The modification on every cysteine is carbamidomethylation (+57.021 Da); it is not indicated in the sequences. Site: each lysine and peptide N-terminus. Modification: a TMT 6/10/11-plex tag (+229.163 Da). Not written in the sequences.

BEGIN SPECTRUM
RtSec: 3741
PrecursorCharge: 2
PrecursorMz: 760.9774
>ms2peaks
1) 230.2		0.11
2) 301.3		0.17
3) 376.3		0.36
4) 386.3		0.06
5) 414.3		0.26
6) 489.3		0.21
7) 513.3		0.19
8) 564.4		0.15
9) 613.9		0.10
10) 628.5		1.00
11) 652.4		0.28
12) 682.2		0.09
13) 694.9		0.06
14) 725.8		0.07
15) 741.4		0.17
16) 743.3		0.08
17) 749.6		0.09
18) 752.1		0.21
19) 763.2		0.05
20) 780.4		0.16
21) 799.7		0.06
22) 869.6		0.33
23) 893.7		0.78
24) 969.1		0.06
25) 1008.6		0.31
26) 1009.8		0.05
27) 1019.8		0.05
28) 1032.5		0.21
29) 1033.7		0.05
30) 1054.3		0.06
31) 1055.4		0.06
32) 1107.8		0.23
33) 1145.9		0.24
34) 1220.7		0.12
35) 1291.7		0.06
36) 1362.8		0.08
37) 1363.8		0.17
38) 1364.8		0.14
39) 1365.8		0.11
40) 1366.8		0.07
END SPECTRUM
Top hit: ALVDLQYIK, probability 99%
Chemical formula: C66[13C]8H123N13[15N]2O18; Explained intensity: 75%; Backbone bonds with an ion: 8 of 8; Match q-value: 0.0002; Protein's organism: Homo sapiens; Neutral mass: 1519.940 Da
Fragment ions: b1 = 301.3, y1 = 376.3, a2 = 386.3, b2 = 414.3, y2 = 489.3, b3 = 513.3, b4 = 628.5, y3 = 652.4, b5 = 741.4, precursor-H2O^2 = 752.1, y4 = 780.4, b6 = 869.6, y5 = 893.7, y6 = 1008.6, b7 = 1032.5, b7+i = 1033.7, y7 = 1107.8, b8 = 1145.9, y8 = 1220.7

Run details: The sample was prepared from Homo sapiens. Sample details: material: cells (streptavidin-enriched proximity-labeled proteins); genotype: doxycycline-inducible AT1R-APEX overexpression; extract: biotin-streptavidin enrichment; method: TMT multiplexed labeling, Orbitrap. Proteolytic enzyme: trypsin. How were the ions fragmented? By CID. Fragments were measured at unit resolution, so match them within 0.5 m/z.